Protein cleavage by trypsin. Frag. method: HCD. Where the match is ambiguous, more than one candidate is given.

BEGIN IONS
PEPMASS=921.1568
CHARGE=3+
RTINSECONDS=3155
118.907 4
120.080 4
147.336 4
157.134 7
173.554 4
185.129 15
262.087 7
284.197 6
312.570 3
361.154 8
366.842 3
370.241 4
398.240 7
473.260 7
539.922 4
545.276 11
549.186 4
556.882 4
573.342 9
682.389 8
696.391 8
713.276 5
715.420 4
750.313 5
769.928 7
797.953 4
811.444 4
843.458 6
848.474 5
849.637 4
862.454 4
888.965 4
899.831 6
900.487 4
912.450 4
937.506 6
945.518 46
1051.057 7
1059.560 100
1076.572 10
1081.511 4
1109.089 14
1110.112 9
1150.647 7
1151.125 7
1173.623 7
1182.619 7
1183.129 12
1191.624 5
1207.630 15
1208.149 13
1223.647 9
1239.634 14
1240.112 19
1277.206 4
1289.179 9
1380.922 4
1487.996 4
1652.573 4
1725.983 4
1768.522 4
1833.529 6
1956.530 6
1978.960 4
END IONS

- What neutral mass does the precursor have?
  Computed: 2760.449 Da. Method: (m/z − 1.00728) × 3.

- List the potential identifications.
  LAVNM[Oxidation]VPFPRLHFFMPGFAPLTSR (secure, 99%)

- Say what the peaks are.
  b(18)^2	1059.560
y(9)	945.518
b(2)	185.129
y(21)^2	1239.634
y(19)^2	1109.089
y(20)^2 13C	1183.129
b(5)	545.276
y(10)	1076.572
y(5)	573.342
y(22)^2	1289.179
y(11)	1223.647
int VNM[Oxidation]	361.154
b(12)^2	696.391
int NM[Oxidation]	262.087
b(13)^2	769.928
a(2)	157.134
y(20)^2	1182.619
y(18)-NH3^2	1051.057
y(9)^2	473.260
y(20)-H2O^2	1173.623
b(4)	398.240
b(14)^2	843.458
b(3)	284.197
y(16)^2	937.506
precursor-CH4SO^3	899.831
b(21)-NH3^2	1191.624
y(8)	848.474
Imm-F	120.080
y(15)^2	888.965

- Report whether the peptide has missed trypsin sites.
  1, located after R10.

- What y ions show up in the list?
  y5, y8, y9, y10, y11, y15, y16, y19, y20, y21 and y22.

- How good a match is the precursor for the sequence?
  The calculated m/z is 921.1538, so the error is +3.2 ppm.